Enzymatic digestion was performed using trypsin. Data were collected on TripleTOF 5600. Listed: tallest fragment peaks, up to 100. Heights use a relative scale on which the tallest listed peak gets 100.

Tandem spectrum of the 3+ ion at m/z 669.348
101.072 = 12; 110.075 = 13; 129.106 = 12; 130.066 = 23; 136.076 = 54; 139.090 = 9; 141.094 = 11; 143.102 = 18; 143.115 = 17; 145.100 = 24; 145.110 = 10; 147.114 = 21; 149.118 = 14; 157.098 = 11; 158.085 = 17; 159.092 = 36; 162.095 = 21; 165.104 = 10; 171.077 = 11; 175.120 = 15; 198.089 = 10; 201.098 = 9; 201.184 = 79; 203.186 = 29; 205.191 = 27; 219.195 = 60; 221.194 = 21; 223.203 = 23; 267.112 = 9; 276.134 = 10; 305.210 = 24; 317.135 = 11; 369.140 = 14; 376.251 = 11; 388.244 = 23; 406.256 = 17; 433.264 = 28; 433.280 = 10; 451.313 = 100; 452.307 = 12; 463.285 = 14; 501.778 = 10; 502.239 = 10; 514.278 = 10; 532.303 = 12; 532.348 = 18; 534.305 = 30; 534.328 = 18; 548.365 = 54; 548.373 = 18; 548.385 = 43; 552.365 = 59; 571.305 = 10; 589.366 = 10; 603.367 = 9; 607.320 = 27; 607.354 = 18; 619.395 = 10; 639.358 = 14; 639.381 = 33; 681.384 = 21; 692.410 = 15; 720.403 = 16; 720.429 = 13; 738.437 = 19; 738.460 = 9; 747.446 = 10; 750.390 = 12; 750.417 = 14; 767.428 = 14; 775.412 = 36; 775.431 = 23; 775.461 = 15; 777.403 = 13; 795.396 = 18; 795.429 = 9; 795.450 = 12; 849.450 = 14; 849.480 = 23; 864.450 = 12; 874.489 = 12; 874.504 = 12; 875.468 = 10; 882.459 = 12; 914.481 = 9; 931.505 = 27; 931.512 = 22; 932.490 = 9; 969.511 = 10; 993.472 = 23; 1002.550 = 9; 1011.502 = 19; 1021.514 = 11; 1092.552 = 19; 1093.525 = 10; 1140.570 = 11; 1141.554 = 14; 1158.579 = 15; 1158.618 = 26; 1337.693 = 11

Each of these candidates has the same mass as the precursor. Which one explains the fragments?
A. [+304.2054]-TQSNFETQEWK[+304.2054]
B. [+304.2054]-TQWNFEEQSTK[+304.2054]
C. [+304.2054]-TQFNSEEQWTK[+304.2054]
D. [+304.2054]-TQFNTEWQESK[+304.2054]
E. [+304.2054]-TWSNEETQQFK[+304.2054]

Candidate C, [+304.2054]-TQFNSEEQWTK[+304.2054]. Matched b and y ions stand at 5 for A, 5 for B, 10 for C, 6 for D and 3 for E.

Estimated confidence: 0.99
Peak identities:
101.072,Q immonium
159.092,W immonium
305.210,whole tag
406.256,b1
451.313,y1
534.328,b2
552.365,y2
681.384,b3
720.429,y3-H2O
738.437,y3
767.428,a4
795.429,b4
849.480,y4-NH3
864.450,b5-H2O
882.459,b5
1011.502,b6
1140.570,b7